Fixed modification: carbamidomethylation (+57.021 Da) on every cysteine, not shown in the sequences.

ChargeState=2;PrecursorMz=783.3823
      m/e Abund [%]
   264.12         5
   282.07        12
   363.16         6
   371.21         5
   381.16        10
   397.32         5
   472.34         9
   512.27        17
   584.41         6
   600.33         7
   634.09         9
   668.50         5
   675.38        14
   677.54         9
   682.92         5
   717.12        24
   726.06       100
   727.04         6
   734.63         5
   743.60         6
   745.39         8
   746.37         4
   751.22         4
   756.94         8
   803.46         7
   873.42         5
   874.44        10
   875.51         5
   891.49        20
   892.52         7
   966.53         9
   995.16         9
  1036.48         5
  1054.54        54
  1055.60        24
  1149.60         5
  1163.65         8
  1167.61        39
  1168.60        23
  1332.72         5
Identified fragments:
  472.34 y4
  600.33 y5
  891.49 y7
  1054.54 y8
  1167.61 y9
  584.41 y9²⁺
  634.09 y10²⁺
  677.54 y11²⁺
  726.06 y12²⁺
  512.27 b5
  675.38 b6
  803.46 b7
  966.53 b8
  1332.72 b11
  745.39 y6-H2O
  873.42 y7-H2O
  874.44 y7-NH3
  1036.48 y8-H2O
  1149.60 y9-H2O
  668.50 y11-H2O²⁺
  717.12 y12-H2O²⁺
  282.07 b3-H2O
  381.16 b4-H2O
  875.51 y7-NH3 iso1
  892.52 y7 iso1
  1055.60 y8 iso1
  1168.60 y9 iso1
Matches:
#1 DPSVLYQYQTHSK (prob. 0.99)
Modifications: none
Molecular formula: C70H104N18O23
Calculated mass: 1564.7522 Da
Intensity explained: 85%
Species: Mus musculus
Residues the ladder does not order: T10-H11, S12-K13

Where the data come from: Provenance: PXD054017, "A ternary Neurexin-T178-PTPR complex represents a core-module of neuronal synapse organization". Species in the dataset: Mus musculus and Rattus norvegicus. Sample conditions: material: brain membrane fraction; treatment: affinity purification with anti-NRX1A; method: Orbitrap Elite, CID top10. Proteolysis was carried out with trypsin. Which fragmentation method? CID. MS2 resolution: low (0.5 m/z tolerance).